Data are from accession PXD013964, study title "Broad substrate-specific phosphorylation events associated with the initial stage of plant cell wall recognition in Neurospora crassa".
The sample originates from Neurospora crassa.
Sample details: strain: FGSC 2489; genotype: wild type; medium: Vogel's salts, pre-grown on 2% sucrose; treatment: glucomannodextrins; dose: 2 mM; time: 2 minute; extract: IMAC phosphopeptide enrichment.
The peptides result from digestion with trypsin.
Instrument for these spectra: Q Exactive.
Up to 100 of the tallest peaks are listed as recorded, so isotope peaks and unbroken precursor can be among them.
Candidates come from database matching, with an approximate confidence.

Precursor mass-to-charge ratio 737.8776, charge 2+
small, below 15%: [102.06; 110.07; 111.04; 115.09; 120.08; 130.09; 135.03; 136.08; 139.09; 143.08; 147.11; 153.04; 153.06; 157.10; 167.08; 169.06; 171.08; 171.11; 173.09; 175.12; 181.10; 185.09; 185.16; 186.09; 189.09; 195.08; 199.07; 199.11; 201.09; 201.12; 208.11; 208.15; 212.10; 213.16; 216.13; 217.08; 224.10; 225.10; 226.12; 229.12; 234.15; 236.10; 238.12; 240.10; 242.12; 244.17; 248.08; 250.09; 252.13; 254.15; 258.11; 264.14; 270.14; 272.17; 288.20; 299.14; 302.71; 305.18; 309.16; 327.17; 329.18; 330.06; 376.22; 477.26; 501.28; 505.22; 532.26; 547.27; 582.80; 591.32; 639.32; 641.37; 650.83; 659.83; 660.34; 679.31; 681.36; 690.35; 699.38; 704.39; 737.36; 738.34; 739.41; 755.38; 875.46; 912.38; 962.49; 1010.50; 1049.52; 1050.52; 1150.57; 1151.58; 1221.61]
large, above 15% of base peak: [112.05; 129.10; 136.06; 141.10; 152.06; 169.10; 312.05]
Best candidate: GVPATSSGNLNTAASK [firm]
Elemental formula: C60H103N19O24
Calculated mass: 1473.7423 Da
Error: -1.1 ppm
Intensity explained: 17%
Cleavages seen: 13 of 15
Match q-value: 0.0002
From protein: Cytochrome b-c1 complex subunit 2, mitochondrial (ucr-1, O60044)
Protein positions: 239-254
Precursor neutral mass: 1473.741 Da
Stretches of unproven order: G1-V2, G8-N9
Fragment annotation:
| m/z | ion |
|---|---|
| 129.10 | a2 |
| 130.09 | y1-NH3 |
| 139.09 | b2-H2O |
| 147.11 | y1 |
| 157.10 | b2 |
| 216.13 | y2-H2O |
| 234.15 | y2 |
| 254.15 | b3 |
| 305.18 | y3 |
| 376.22 | y4 |
| 477.26 | y5 |
| 591.32 | y6 |
| 650.83 | y14-H2O²⁺ |
| 659.83 | y14²⁺ |
| 704.39 | y7 |
| 875.46 | y9 |
| 962.49 | y10 |
| 1049.52 | y11 |
| 1050.52 | y11+i |
| 1150.57 | y12 |
| 1151.58 | y12+i |
| 1221.61 | y13 |